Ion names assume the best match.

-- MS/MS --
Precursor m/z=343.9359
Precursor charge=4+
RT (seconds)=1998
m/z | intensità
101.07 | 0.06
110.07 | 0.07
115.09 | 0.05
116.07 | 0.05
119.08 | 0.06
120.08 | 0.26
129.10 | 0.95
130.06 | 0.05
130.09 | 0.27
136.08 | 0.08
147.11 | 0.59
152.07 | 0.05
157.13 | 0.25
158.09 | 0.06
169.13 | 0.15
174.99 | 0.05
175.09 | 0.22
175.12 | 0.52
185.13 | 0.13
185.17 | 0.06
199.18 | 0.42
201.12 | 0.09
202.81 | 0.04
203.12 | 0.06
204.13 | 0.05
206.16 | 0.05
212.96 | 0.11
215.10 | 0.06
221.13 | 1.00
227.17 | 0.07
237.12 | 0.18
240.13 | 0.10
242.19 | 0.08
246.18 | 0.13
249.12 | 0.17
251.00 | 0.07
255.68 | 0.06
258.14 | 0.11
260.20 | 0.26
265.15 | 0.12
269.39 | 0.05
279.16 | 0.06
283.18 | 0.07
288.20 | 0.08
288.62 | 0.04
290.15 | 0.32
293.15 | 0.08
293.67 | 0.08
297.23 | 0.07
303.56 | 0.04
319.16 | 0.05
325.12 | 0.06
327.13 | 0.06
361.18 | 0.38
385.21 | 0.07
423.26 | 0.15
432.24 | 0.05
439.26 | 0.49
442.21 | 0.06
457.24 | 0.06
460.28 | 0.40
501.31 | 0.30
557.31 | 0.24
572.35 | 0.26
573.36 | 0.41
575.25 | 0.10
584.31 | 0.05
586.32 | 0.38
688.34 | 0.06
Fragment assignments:
175.12,y1
290.15,y2
361.18,y3
557.31,y5
279.16,y5 2+
258.14,b2
575.25,b4
688.34,b5
457.24,b7 2+
158.09,y1-NH3
240.13,b2-H2O
442.21,b3-H2O
Candidates: {"KEW[Oxidation]DLKPVADR": "moderate"}

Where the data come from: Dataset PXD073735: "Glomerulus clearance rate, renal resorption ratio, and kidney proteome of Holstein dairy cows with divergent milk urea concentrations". This one is from Bos taurus. Sample conditions: strain: German Holstein; material: kidney cortex and medulla; medium: total mixed ration, 15% crude protein. Enzyme: trypsin. Spectra were acquired on Q Exactive HF.